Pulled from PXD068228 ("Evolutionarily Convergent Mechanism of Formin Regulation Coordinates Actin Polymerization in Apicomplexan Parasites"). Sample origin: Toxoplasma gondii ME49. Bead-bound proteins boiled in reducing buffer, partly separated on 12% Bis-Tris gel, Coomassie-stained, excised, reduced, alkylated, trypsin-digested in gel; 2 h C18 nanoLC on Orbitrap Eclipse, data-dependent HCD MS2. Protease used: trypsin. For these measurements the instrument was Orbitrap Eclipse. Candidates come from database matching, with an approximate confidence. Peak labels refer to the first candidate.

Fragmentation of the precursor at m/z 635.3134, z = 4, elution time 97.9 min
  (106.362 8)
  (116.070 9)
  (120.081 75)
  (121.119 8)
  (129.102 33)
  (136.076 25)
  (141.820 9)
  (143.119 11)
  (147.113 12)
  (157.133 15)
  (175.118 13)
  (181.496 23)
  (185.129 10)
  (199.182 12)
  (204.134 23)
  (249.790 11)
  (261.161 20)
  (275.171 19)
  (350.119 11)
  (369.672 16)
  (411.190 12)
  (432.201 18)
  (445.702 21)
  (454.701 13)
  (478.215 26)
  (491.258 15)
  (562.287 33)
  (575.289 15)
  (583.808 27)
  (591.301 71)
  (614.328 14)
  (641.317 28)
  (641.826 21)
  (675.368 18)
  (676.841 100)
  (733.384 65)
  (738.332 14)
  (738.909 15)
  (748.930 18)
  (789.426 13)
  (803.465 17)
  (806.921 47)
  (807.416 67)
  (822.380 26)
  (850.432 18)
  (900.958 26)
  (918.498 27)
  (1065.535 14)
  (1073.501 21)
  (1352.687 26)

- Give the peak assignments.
  y13 2+: 676.841
Imm-F: 120.081
b5: 591.301
y15 2+ M+1: 807.416
y14 2+: 733.384
y15 2+: 806.921
y1-H2O: 129.102
y6: 562.287
y12 2+: 641.317
y9: 918.498
y11 2+: 583.808
y17 2+: 900.958
b4: 478.215
y13: 1352.687
y2: 204.134
b9: 1073.501
int FI: 261.161
y3: 275.171
y7: 675.368
y16 2+: 850.432
y8: 803.465
b6 2+: 369.672
int IA-CO: 157.133
y11-NH3 2+: 575.289
b6: 738.332
b8-H2O 2+: 454.701
b7-H2O 2+: 411.190
y1: 147.113
int SMM: 350.119
int IA: 185.129

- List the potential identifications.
  * KSMMIM[Oxidation]TSFIADTFDKIASEAGK: 0.98

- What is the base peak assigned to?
  You are looking at y13 2+ at m/z 676.841, which corresponds to the last 13 residues (ADTFDKIASEAGK), charge 2+.